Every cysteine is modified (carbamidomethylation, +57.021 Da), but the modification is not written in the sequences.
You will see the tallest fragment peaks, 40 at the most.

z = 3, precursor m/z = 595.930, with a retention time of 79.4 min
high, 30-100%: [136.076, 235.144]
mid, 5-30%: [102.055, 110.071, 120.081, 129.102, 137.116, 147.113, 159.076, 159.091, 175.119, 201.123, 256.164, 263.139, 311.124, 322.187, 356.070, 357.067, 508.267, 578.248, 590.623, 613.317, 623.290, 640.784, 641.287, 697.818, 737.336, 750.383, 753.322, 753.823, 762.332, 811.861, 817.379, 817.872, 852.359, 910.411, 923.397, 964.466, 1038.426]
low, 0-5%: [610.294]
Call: YVENNKN[Deamidated]ADNDWFR (0.95)
Mods: deamidation on N7 | Elemental formula: C78H108N22O27 | Matched intensity: 68% | From protein: Ubiquitin-fold modifier-conjugating enzyme 1 (UFC1, Q9Y3C8) | Location: 42-55 | Species: Homo sapiens | Residues the ladder does not order: E3-N4, N5-K6
Peak annotations: Imm-E (102.055), Imm-F (120.081), Imm-Y (136.076), Imm-W (159.091), y(1) (175.119), a(2) (235.144), b(2) (263.139), y(2) (322.187), y(3) (508.267), y(4) (623.290), y(10)^2+ (640.784), y(10)^2+ iso1 (641.287), y(5) (737.336), y(12)-18^2+ (753.322), y(12)-17^2+ (753.823), y(12)^2+ (762.332), y(13)^2+ (811.861), y(6) (852.359), y(7) (923.397), y(8) (1038.426)

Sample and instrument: Species of origin: Homo sapiens. Protein digestion was performed with trypsin. Fragmentation type: HCD.